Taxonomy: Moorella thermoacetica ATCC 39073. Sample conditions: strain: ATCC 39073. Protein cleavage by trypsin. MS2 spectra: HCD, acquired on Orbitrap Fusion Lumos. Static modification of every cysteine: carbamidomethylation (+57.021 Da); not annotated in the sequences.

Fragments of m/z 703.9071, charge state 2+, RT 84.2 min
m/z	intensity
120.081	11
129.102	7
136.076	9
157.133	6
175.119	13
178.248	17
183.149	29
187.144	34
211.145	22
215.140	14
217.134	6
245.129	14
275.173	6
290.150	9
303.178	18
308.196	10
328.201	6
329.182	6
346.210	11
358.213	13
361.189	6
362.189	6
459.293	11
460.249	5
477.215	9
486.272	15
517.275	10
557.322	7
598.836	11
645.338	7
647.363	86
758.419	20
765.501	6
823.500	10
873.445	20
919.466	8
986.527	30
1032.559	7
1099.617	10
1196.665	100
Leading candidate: LPPIIDLQVDAGR (99%)
Explained intensity: 60%
Backbone bonds with an ion: 10 of 12
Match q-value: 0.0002
Order not fixed by the main ion series: V9-D10, A11-G12
Ions assigned:
120.081	11	unknown
129.102	7	unknown
136.076	9	unknown
157.133	6	unknown
175.119	13	y(1)
178.248	17	unknown
183.149	29	a(2)
187.144	34	unknown
211.145	22	b(2)
215.140	14	unknown
217.134	6	unknown
245.129	14	unknown
275.173	6	unknown
290.150	9	unknown
303.178	18	y(3)
308.196	10	b(3)
328.201	6	unknown
329.182	6	unknown
346.210	11	unknown
358.213	13	unknown
361.189	6	unknown
362.189	6	unknown
459.293	11	unknown
460.249	5	unknown
477.215	9	unknown
486.272	15	unknown
517.275	10	y(5)
557.322	7	unknown
598.836	11	y(11)++
645.338	7	y(6)
647.363	86	y(12)++
758.419	20	y(7)
765.501	6	unknown
823.500	10	unknown
873.445	20	y(8)
919.466	8	unknown
986.527	30	y(9)
1032.559	7	unknown
1099.617	10	y(10)
1196.665	100	y(11)